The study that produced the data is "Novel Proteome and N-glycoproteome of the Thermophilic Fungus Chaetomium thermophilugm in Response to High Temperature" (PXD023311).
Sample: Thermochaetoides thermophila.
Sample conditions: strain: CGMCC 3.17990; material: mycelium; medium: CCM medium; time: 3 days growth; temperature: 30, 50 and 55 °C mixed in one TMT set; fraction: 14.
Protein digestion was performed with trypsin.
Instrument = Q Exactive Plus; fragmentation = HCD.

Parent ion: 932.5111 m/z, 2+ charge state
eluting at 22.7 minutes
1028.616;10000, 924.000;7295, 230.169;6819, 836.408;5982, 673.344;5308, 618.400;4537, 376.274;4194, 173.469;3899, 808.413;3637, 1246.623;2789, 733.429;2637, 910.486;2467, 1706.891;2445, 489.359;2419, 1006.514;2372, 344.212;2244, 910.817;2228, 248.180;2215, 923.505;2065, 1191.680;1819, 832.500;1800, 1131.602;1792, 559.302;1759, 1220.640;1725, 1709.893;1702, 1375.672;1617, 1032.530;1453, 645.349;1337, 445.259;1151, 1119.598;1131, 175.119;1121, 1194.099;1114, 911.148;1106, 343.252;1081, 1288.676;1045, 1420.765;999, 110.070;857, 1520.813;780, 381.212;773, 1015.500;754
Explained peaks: y1 +K(tmt) (376.274); y2 +L (489.359); y3 +E (618.400); y4 +D (733.429); y5 +V (832.500); y7 +PV (1028.616); y8 +Y (1191.680); y11 +TNN (1520.813); b1 +(tmt)-N (344.212); b2 +T (445.259); b3 +N (559.302); b4 +N (673.344); b5 +Y (836.408); b7 +PV (1032.530); b8 +V (1131.602); b9 +D (1246.623); b10 +E (1375.672); b7-NH3 (1015.500); a4 (645.349); a5 (808.413); precursor-H2O²⁺ (923.505); precursor-NH3²⁺ (924.000); tag ion (230.169)
Match: (tmt)-NTNNYPVVDELK(tmt) (almost certain, 99%)
Mods: a TMT 6/10/11-plex tag on the N-terminus and a TMT 6/10/11-plex tag on K12; Formula: C77[13C]8H136N18[15N]2O26; Monoisotopic mass: 1863.0144 Da; Error: -3.6 ppm; Bond coverage: 10 of 11; Source protein: alpha-glucosidase (CTHT_0064960, G0SG42); Residues: 487-498; Precursor neutral mass: 1863.008 Da